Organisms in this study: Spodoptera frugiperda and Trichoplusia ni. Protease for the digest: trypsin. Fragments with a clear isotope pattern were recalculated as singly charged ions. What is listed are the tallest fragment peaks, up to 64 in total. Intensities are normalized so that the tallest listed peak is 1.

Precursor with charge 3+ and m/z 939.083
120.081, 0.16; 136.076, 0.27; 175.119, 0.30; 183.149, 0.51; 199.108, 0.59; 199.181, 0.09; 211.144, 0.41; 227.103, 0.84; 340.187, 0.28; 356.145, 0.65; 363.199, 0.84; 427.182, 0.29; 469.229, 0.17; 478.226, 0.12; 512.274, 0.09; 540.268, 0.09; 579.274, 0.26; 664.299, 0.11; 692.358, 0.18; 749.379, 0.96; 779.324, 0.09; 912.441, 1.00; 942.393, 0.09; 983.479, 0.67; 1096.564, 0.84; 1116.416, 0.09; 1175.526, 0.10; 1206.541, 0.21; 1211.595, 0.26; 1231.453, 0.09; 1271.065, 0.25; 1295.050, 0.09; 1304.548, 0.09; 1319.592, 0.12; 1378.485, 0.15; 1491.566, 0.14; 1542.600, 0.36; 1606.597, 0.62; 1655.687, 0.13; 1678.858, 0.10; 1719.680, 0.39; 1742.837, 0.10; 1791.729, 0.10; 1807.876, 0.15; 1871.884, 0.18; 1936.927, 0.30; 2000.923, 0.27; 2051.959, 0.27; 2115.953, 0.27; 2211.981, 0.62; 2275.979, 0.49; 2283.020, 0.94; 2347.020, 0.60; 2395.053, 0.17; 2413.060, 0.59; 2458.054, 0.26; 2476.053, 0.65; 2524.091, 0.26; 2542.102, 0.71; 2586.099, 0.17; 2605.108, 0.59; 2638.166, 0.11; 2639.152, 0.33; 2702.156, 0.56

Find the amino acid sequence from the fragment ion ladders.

Precursor m/z 939.083 at 3+ works out to 2814.227 Da neutral mass.

y series (read from the C-terminus; start 19.018, water plus a proton):
y1 175.119: +156.101 = R
y3 363.199: +188.080 = a gap consistent with G + M, or S + T
y4 478.226: +115.027 = D
y5 579.274: +101.048 = T
y6 692.358: +113.084 = L/I
y7 749.379: +57.021 = G
y8 912.441: +163.062 = Y
y9 983.479: +71.038 = A
y10 1096.564: +113.085 = L/I
y11 1211.595: +115.031 = D
y(n) 1742.837: +531.242 = a stretch that the mass alone does not identify
y(n) 1871.884: +129.047 = E
y(n) 2000.923: +129.039 = E
y(n) 2115.953: +115.030 = D
y(n) 2275.979: +160.026 = C(+57.02)
y(n) 2347.020: +71.041 = A
y(n) 2476.053: +129.033 = E
y(n) 2605.108: +129.055 = E
y(n) 2702.156: +97.048 = P
Last y ion to whole peptide (MH+): 113.08 = L/I

b series read N-terminus first; origin at a proton (1.007):
b2 211.144: +210.137 = a gap consistent with L/I + P
b3 340.187: +129.043 = E
b4 469.229: +129.042 = E
b5 540.268: +71.039 = A
b(n) 1491.566: +951.298 = a stretch that the mass alone does not identify
b(n) 1719.680: +228.114 = a gap consistent with D + L/I, or E + V

From b 1491.566, y 1742.837 and the neutral mass: 418.16 = a stretch that the mass alone does not identify
From b 1491.566, y 1211.595 and the neutral mass: 113.08 = L/I

That gives LPEEAC[Carbamidomethyl]DEE[gap 418.16]LDLAYGLTD[gap 188.080]R; these steps do not settle the rest. I and L are not distinguished.

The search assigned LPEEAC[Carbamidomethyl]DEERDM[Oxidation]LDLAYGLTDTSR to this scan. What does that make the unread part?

RDM[Oxidation] weighs 418.163, for the gap of 418.16.
TS weighs 188.080, for the gap of 188.080.
Its calculated mass is 2814.232 Da, and the precursor gives 2814.227.

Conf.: near certain
Explained peaks: y1 at 175.119, y3 at 363.199, y4 at 478.226, y5 at 579.274, y6 at 692.358, y7 at 749.379, y8 at 912.441, y9 at 983.479, y10 at 1096.564, y11 at 1211.595, y15 at 1742.837, y16 at 1871.884, y17 at 2000.923, y18 at 2115.953, y19 at 2275.979, y20 at 2347.020, y21 at 2476.053, y22 at 2605.108, y23 at 2702.156, b2 at 211.144, b3 at 340.187, b4 at 469.229, b5 at 540.268, b12 at 1491.566, b14 at 1719.680, y16-CH4SO at 1807.876, y17-CH4SO at 1936.927, y18-CH4SO at 2051.959, y19-CH4SO at 2211.981, y20-CH4SO at 2283.020, y21-H2O at 2458.054, y23-CH4SO at 2638.166, b14-CH4SO at 1655.687, a2 at 183.149, a5 at 512.274, PE-CO internal at 199.108, PE internal at 227.103, PEE internal at 356.145, PEEA internal at 427.182, immonium Y at 136.076, y23-CH4SO iso1 at 2639.152